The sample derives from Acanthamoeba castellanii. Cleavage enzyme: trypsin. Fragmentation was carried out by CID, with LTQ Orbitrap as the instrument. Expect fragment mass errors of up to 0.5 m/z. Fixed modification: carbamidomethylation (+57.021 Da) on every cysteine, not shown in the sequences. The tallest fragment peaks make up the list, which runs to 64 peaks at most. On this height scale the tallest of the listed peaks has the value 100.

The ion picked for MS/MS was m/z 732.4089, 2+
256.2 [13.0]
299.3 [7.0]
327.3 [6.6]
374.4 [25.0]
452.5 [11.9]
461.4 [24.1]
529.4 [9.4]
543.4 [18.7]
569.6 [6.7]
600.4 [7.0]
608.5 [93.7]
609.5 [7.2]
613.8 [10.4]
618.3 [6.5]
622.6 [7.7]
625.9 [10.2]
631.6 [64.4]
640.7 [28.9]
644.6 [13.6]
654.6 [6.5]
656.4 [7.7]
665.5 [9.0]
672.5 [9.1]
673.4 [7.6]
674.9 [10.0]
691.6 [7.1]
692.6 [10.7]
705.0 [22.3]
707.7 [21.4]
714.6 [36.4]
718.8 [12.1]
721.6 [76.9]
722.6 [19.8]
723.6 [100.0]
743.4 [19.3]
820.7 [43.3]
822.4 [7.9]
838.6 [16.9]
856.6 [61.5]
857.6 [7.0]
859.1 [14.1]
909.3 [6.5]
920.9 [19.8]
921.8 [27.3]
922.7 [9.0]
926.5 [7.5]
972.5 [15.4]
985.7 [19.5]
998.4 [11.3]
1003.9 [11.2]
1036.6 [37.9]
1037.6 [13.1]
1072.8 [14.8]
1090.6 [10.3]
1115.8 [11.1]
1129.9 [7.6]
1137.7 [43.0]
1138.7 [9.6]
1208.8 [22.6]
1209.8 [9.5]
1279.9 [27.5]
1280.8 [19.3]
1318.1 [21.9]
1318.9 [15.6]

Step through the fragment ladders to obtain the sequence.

Given a precursor m/z of 732.4089 and a charge of 2+, the neutral mass equals 1462.803 Da.

The y series is read from the C-terminus and starts from water plus a proton (19.018):
y(n) 374.4: +355.4 = an unread stretch
y(n) 461.4: +87.0 = S
y(n) 608.5: +147.1 = F
y(n) 721.6: +113.1 = L/I
y(n) 820.7: +99.1 = V
y(n) 921.8: +101.1 = T
y(n) 1036.6: +114.8 = D
y(n) 1137.7: +101.1 = T
y(n) 1208.8: +71.1 = A
y(n) 1279.9: +71.1 = A
Interval from the last y ion to the full peptide (MH+): 183.9 = a gap (could be A + L/I, or P + S, in either order)

Stepping through the b ions from the N-terminus, beginning from a proton (1.007):
b(n) 256.2: +255.2 = a gap (could be R + V, in either order)
b(n) 327.3: +71.1 = A
b(n) 543.4: +216.1 = a gap (could be D + T, or E + S, in either order)
b(n) 644.6: +101.2 = T
b(n) 743.4: +98.8 = V
b(n) 856.6: +113.2 = L/I
b(n) 1090.6: +234.0 = a gap (could be A + Y, or F + S, or H + P, or M(+15.99) + S, in either order)
Whole peptide (MH+, less water) minus the last b ion: 355.2 = an unread stretch

Reading, N- to C-terminus: {183.9}AATDTVLFS{355.4} (unresolved stretches are given as masses). Read L as L or I.

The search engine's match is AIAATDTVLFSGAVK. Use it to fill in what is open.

AI weighs 184.121, for the gap of 183.9.
GAVK weighs 355.222, for the gap of 355.4.
Whole peptide: calculated 1462.803 Da, measured 1462.803.

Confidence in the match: very high
Interpreted peaks: 374.4 y4 | 461.4 y5 | 608.5 y6 | 721.6 y7 | 820.7 y8 | 921.8 y9 | 1036.6 y10 | 1137.7 y11 | 569.6 y11²⁺ | 1208.8 y12 | 1279.9 y13 | 640.7 y13²⁺ | 256.2 b3 | 327.3 b4 | 543.4 b6 | 644.6 b7 | 743.4 b8 | 856.6 b9 | 1090.6 b11 | 631.6 y13-H2O²⁺ | 838.6 b9-H2O | 985.7 b10-H2O | 1072.8 b11-H2O | 1129.9 b12-H2O | 723.6 parent-H2O²⁺ | 609.5 y6 isotope | 722.6 y7 isotope | 857.6 b9 isotope | 922.7 y9 isotope | 1037.6 y10 isotope | 1138.7 y11 isotope | 1209.8 y12 isotope | 1280.8 y13 isotope